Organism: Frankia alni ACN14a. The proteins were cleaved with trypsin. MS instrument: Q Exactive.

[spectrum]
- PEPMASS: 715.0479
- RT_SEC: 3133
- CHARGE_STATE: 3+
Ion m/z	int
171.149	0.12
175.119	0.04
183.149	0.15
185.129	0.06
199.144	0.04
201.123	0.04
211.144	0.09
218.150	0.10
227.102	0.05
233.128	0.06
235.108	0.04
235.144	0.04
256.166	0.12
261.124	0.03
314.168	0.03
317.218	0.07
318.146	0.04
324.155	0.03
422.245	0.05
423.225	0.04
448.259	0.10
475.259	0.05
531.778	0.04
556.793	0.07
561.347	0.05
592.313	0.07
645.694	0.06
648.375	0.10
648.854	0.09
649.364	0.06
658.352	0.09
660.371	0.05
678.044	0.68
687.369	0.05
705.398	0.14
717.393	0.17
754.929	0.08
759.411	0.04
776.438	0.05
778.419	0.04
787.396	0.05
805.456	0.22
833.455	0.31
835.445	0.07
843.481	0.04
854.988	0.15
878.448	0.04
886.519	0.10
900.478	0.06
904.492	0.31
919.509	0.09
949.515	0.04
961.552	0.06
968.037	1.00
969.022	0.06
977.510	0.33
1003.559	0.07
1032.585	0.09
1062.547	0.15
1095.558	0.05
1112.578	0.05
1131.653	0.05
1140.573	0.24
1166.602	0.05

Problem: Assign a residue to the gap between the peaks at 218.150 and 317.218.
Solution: The distance between the peaks is 99.068, which fits the residue mass of valine (V), 99.068.

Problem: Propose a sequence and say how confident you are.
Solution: KVVDFAGPYYVAGQSIMVAK
P(correct): 0.99

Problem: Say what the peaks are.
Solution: 201.123 y2-NH3; 211.144 b2-NH3; 218.150 y2; 317.218 y3; 318.146 internal-GPY; 448.259 y4; 561.347 y5; 648.375 y6; 660.371 b6; 717.393 b7; 759.411 y7-NH3; 776.438 y7; 833.455 y8; 904.492 y9; 949.515 a9; 977.510 b9; 1003.559 y10; 1112.578 a10; 1140.573 b10

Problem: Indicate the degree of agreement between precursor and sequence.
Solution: By calculation the m/z is 715.0467, which means an error of +1.6 ppm.

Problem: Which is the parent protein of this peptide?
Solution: Glutamate binding protein of ABC transporter system (FRAAL5714, Q0RDX0), residues 169 to 188.